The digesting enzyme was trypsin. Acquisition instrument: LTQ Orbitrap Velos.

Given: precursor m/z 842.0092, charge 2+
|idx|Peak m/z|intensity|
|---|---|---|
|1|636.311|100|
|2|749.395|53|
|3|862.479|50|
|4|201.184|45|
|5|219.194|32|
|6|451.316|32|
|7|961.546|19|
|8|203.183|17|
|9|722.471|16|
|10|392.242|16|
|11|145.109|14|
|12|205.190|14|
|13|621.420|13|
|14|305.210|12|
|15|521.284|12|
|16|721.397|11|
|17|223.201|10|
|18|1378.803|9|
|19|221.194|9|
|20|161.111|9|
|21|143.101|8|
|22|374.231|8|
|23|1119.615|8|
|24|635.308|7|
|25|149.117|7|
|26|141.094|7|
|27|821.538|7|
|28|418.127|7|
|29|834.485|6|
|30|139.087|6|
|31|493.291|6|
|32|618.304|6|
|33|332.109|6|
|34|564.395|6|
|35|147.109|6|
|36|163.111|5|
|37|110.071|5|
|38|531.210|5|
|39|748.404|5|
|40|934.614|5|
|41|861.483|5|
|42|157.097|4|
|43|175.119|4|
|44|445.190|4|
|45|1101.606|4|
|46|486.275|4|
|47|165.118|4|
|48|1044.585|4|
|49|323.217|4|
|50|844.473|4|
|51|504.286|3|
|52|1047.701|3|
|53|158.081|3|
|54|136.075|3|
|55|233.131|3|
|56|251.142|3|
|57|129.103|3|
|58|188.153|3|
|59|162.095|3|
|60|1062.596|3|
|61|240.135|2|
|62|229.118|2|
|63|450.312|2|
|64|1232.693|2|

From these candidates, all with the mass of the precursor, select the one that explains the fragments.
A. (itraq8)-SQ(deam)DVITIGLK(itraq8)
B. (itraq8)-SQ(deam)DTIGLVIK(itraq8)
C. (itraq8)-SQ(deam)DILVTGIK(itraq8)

It is C, (itraq8)-SQ(deam)DILVTGIK(itraq8). In terms of matched b and y ions, the counts are 10 for A, 8 for B and 16 for C.

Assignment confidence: high, 99%
Fragment ions: 229.118 = internal-DI; 305.210 = cleaved tag; 392.242 = b1; 451.316 = y1; 493.291 = a2; 521.284 = b2; 564.395 = y2; 618.304 = b3-18; 621.420 = y3; 636.311 = b3; 721.397 = a4; 722.471 = y4; 749.395 = b4; 821.538 = y5; 834.485 = a5; 844.473 = b5-18; 862.479 = b5; 934.614 = y6; 961.546 = b6; 1044.585 = b7-18; 1047.701 = y7; 1062.596 = b7; 1101.606 = b8-18; 1119.615 = b8; 1232.693 = b9